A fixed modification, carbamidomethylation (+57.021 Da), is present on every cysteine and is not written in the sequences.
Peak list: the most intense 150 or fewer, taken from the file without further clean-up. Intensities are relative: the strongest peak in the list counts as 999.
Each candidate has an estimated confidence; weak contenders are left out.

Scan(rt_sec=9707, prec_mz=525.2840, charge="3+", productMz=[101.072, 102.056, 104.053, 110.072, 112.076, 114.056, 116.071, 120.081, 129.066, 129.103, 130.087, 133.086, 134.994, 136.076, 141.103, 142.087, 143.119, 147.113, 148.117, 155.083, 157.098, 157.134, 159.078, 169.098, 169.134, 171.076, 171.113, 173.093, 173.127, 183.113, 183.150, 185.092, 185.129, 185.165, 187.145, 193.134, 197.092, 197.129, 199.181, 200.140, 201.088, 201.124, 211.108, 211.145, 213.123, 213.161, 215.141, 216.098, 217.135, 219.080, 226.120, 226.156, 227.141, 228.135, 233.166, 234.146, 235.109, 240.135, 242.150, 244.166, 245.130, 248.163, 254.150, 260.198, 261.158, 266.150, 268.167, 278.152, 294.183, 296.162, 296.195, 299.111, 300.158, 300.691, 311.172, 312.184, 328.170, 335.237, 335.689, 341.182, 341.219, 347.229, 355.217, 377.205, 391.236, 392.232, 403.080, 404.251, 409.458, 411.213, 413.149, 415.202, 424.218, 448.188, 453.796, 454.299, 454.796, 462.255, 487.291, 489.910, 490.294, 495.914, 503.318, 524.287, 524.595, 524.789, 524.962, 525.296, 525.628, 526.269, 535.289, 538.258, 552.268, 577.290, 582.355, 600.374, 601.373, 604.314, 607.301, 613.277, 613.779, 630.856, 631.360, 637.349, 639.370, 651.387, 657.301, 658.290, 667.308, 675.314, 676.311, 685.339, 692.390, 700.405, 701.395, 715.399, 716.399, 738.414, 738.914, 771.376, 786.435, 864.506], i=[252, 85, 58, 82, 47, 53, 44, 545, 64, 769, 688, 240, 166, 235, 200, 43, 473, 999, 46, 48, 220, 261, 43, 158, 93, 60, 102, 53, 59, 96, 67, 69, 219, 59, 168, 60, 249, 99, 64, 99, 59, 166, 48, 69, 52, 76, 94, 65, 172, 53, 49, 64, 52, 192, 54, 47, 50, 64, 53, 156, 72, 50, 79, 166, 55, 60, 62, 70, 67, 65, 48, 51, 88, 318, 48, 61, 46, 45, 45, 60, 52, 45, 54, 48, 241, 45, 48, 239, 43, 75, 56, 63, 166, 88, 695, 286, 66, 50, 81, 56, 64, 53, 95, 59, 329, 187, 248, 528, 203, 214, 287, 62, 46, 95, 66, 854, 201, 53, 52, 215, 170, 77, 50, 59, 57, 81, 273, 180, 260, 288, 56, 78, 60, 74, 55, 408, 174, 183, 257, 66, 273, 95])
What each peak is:
147.113 → y1 +K
260.198 → y2 +L
347.229 → y3 +S
404.251 → y4 +G
503.318 → y5 +V
600.374 → y6 +P
300.691 → y6^2
715.399 → y7 +D
786.435 → y8 +A
216.098 → b2 +QS
448.188 → b4 +MT
675.314 → b6 +LN
129.103 → y1-H2O
130.087 → y1-NH3
582.355 → y6-H2O
657.301 → b6-H2O
658.290 → b6-NH3
771.376 → b7-NH3
101.072 → a1
254.150 → internal PVG
300.158 → internal LAD
341.182 → internal PVGS
341.219 → internal LNL
104.053 → Imm-M
148.117 → y1+i
601.373 → y6+i
716.399 → y7+i
Match: QSMTLNLADPVGSLK 0.99
Theoretical neutral mass: 1572.8181 Da | Precursor mass error: +7.6 ppm | Explained intensity: 34% | Protein match: Transcription factor Jun (JUN, P05412) | Protein's organism: Homo sapiens | Stretches of unproven order: Q1-S2, M3-T4, L5-N6

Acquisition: Organism(s): Homo sapiens. The sample: material: colorectal tissue, microdissected cells (FFPE); clinical group: cancer. Proteolysis: trypsin. Fragmentation type: HCD.